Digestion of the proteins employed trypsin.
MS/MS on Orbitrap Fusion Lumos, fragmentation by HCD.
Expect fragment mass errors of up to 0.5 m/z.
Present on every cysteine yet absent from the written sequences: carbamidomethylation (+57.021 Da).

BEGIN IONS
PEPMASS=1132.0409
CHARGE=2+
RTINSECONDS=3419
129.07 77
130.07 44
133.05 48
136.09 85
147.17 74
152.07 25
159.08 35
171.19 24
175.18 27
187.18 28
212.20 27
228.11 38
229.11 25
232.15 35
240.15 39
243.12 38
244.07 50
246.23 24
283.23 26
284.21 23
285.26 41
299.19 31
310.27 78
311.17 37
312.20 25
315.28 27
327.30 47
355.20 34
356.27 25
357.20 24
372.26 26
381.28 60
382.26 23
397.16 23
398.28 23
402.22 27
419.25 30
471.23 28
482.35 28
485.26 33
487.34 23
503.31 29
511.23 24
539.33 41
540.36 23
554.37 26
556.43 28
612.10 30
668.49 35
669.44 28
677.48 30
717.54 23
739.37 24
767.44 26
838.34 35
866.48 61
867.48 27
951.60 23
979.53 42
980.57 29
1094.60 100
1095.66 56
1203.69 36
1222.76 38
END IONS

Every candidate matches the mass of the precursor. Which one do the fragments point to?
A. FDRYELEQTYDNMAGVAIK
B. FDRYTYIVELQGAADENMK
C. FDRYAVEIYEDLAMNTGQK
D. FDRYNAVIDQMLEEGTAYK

Chosen: D (FDRYNAVIDQMLEEGTAYK). Per candidate, the matched b and y ions number 3 for A, 3 for B, 2 for C and 14 for D.

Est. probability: 99%
Ions assigned:
| m/z | ion |
|---|---|
| 129.07 | y1-H2O |
| 136.09 | immonium Y |
| 147.17 | y1 |
| 310.27 | y2 |
| 381.28 | y3 |
| 402.22 | b3-NH3 |
| 419.25 | b3 |
| 482.35 | y4 |
| 539.33 | y5 |
| 554.37 | a4 |
| 612.10 | b10++ |
| 668.49 | y6 |
| 677.48 | b11++ |
| 739.37 | a6 |
| 767.44 | b6 |
| 866.48 | b7 |
| 867.48 | b7 isotope |
| 951.60 | a8 |
| 979.53 | b8 |
| 980.57 | b8 isotope |
| 1094.60 | b9 |
| 1095.66 | b9 isotope |
| 1222.76 | b10 |